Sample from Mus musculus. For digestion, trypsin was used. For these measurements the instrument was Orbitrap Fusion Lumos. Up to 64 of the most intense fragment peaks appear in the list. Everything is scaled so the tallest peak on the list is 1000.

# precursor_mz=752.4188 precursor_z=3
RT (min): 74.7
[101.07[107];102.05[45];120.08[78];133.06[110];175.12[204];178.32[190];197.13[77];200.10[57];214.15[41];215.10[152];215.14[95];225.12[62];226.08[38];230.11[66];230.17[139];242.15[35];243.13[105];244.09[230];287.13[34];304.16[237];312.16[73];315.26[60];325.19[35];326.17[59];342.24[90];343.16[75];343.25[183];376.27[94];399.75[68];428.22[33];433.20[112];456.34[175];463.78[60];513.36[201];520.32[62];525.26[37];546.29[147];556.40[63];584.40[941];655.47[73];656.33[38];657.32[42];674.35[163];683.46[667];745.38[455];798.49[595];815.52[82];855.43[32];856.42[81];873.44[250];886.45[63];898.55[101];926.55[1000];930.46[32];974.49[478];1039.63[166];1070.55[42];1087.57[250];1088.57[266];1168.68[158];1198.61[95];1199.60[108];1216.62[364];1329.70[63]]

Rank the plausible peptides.
[TMT6plex]-IIGAVDQIQ[Deamidated]LTQAQLEER (near certain)

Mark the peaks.
101.07 -> imm. Q | 102.05 -> imm. E | 175.12 -> y1 | 197.13 -> internal LT-H2O | 200.10 -> internal QA | 214.15 -> internal QI-CO | 215.10 -> internal VD | 215.14 -> internal LT | 230.11 -> internal TQ | 230.17 -> whole tag | 242.15 -> internal QI | 243.13 -> internal IQ[Deamidated] | 244.09 -> internal DQ | 287.13 -> y2-NH3 | 304.16 -> y2 | 315.26 -> a1 | 343.16 -> internal VDQ | 343.25 -> b1 | 428.22 -> y7-H2O++ | 433.20 -> y3 | 456.34 -> b2 | 513.36 -> b3 | 546.29 -> y4 | 556.40 -> a4 | 584.40 -> b4 | 655.47 -> a5 | 656.33 -> y5-H2O | 657.32 -> y5-NH3 | 674.35 -> y5 | 683.46 -> b5 | 745.38 -> y6 | 798.49 -> b6 | 855.43 -> y7-H2O | 856.42 -> y7-NH3 | 873.44 -> y7 | 898.55 -> a7 | 926.55 -> b7 | 974.49 -> y8 | 1039.63 -> b8 | 1070.55 -> y9-NH3 | 1087.57 -> y9 | 1088.57 -> y9 isotope | 1168.68 -> b9 | 1198.61 -> y10-H2O | 1199.60 -> y10-H2O isotope | 1216.62 -> y10 | 1329.70 -> y11

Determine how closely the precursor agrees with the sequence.
The m/z calculates to 752.4197, so the error is -1.2 ppm.

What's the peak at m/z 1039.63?
The signal at m/z 1039.63 is annotated b8: the first 8 residues (IIGAVDQI), charge 1+.